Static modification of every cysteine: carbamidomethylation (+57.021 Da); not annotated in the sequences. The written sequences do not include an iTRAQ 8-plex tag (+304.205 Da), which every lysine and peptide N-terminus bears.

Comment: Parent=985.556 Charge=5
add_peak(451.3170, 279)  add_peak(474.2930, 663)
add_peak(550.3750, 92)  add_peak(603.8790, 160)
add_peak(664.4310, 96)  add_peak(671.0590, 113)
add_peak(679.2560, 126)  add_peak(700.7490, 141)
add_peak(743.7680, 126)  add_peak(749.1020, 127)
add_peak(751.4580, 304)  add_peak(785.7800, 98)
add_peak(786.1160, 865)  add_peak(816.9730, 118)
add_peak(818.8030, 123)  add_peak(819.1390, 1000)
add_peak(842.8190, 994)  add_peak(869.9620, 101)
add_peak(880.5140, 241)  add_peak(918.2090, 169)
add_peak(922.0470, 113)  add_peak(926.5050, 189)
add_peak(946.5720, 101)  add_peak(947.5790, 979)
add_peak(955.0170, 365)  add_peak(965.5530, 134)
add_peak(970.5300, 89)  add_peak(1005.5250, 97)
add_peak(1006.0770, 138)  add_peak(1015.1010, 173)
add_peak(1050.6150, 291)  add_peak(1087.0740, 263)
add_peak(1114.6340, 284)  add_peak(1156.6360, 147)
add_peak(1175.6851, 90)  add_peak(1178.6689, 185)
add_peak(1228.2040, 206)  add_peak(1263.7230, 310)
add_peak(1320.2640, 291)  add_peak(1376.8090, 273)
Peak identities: y6+ at 947.5790, y6++ at 474.2930, b18++ at 1263.7230, y4+ at 751.4580, b19++ at 1320.2640, b14++ at 1050.6150, b15++ at 1114.6340, y1+ at 451.3170, b20++ at 1376.8090, b17++ at 1228.2040, b16++ at 1178.6689, b13++ at 1015.1010, b5++ at 603.8790, b13-H2O++ at 1006.0770, b12++ at 965.5530, b9++ at 816.9730, b11++ at 922.0470, y3+ at 664.4310, y8+ at 1175.6851
Sequences that fit:
1) EVLKQPQNSPLSVAQQVALIYTGINGYLDDLPVSNVK	0.90
Modified residues: only the fixed ones
Formula: C201[13C]21H364N55[15N]3O66
Monoisotopic mass: 4922.7525 Da
Bonds covered: 17 of 36
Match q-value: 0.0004
Neutral mass: 4922.744 Da
Order not fixed by the main ion series: E1-Q5, P6-S9, P10-L11, Y21-D29, D30-L31, P32-V33, N35-V36

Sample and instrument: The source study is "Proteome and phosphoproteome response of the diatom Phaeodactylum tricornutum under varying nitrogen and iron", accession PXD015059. Derived from Phaeodactylum tricornutum. The sample: material: cells. The proteins had been digested by trypsin. Recorded on LTQ Orbitrap Velos.